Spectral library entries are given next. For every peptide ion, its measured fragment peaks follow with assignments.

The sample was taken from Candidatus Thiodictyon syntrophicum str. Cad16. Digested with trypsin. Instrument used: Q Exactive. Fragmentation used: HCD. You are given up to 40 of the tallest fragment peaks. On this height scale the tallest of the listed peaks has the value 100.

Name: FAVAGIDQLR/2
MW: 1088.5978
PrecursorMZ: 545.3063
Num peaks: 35
120.081 54 imm F
120.593 2
123.001 2
124.628 3
135.462 2
143.118 17 internal AV-CO
148.900 3
152.982 3
155.030 2
158.092 4 y1-NH3
171.112 7 internal AV
171.608 3
172.132 3
175.119 19 y1
191.118 48 a2
197.129 4
219.112 80 b2
249.354 3
273.159 16
318.181 18 b3
319.270 4
378.511 4
416.261 23 y3
531.287 20 y4
566.839 5
584.159 5
701.393 81 y6
770.450 9
772.431 100 y7
818.922 5
866.414 5
871.503 33 y8
875.841 5
942.528 6 y9
986.993 5
Probability correct: 99%

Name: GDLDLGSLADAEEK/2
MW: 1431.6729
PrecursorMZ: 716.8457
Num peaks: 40
120.081 21
127.050 5
129.102 6 y1-H2O
148.063 7
149.071 25
173.092 6
201.123 17 internal SL
203.102 8
213.033 34
229.118 30 internal DL
240.134 8
241.117 5
258.144 18 a3
276.155 9 y2
286.139 36 b3
339.202 6
383.157 7 b4-H2O
387.188 5 y3-H2O
401.166 40 b4
431.260 5
437.021 15
438.025 34
439.020 17
444.209 6
451.121 5
469.230 6
476.234 24 y4
546.290 6
591.261 16 y5
645.356 8
662.301 31 y6
673.031 6
769.397 9
775.382 15 y7
862.410 19 y8
901.421 6 y9-H2O
919.434 100 y9
1032.517 27 y10
1147.538 16 y11
1247.318 5
Probability correct: 99%

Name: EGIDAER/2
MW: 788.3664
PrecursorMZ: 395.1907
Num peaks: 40
127.050 2
130.087 2
132.081 1
136.076 2
141.066 4
143.118 7
144.081 1
158.093 5 y1-NH3
159.077 4 a2
159.092 4
169.061 10 b2-H2O
175.119 25 y1
187.071 6 b2
187.144 1
221.104 4
227.103 1
229.118 3 internal ID
249.099 6
254.150 24
267.109 4
269.124 2
272.172 4
282.145 7 b3-H2O
286.152 2 y2-H2O
304.162 20 y2
340.162 4
351.167 4
358.172 2 y3-NH3
358.209 2
375.199 56 y3
397.172 6 b4-H2O
457.158 4
472.216 12 y4-H2O
472.289 2
473.198 1 y4-NH3
490.227 100 y4
500.210 7
603.311 7 y5
616.343 2
660.332 6 y6
Probability correct: 98%

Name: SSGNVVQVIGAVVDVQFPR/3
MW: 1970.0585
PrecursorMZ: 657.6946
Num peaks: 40
120.081 8 imm F
147.077 5 a2
171.112 8 internal IG
175.071 8 b2
175.119 11 y1
187.108 11 internal VD-CO
215.102 5 internal VD
228.134 34 internal VQ
255.145 18 y2-NH3
271.139 6 internal GNV
272.171 24 y2
301.114 5
327.202 19 internal VVQ
333.174 7
343.162 5 internal DVQ
346.136 13 b4
400.182 9
402.214 5 y3-NH3
410.167 4
417.209 5 a5
419.240 30 y3
428.177 12 b5-NH3
445.203 23 b5
544.272 7 b6
547.298 39 y4
646.367 88 y5
655.307 12 b7-NH3
672.331 22 b7
753.387 7 b8-H2O
754.376 13 b8-NH3
761.393 95 y6
771.400 26 b8
860.462 100 y7
884.482 9 b9
941.505 13 b10
959.535 24 y8
1012.543 12 b11
1030.567 13 y9
1087.588 61 y10
1200.675 11 y11
Probability correct: 99%